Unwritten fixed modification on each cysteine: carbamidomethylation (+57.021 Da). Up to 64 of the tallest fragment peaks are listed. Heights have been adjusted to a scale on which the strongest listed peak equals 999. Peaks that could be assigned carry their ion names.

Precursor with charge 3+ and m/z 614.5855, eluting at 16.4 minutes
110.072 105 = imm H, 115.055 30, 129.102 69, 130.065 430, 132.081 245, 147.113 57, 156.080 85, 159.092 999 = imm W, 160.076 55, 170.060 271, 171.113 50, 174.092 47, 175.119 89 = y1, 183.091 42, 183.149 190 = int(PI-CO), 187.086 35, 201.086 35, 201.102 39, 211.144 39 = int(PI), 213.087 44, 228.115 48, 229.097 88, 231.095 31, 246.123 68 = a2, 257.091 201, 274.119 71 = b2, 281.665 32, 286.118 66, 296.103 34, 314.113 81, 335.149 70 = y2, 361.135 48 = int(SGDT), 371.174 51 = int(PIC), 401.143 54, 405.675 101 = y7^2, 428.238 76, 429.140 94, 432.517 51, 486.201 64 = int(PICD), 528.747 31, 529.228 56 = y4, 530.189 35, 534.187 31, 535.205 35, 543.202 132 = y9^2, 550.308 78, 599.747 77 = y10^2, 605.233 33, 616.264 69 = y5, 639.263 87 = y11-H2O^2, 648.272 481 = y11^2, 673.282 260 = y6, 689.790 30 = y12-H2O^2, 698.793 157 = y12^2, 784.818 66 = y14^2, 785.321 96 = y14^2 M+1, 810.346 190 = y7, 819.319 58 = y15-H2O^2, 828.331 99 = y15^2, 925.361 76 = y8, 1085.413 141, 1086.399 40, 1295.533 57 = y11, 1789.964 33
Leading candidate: WSGDTPICDHGSGHCR [almost certain, 99%]
PTMs: only the fixed ones | Chemical formula: C74H108N26O26S2 | Monoisotopic mass: 1840.7370 Da | Mass error: -1.2 ppm | Intensity explained: 58% | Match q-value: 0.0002 | From protein: C3/C5 convertase (LOC106569366, A0ABM3CUK0) | Stretches of unproven order: G3-D4, G13-H14

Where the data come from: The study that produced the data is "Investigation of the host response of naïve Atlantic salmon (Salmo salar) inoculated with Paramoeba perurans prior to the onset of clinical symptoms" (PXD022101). Taxonomy: Salmo salar. Recorded for this sample: material: blood serum. Proteolysis: trypsin. Fragment spectra were generated by HCD and measured on Q Exactive.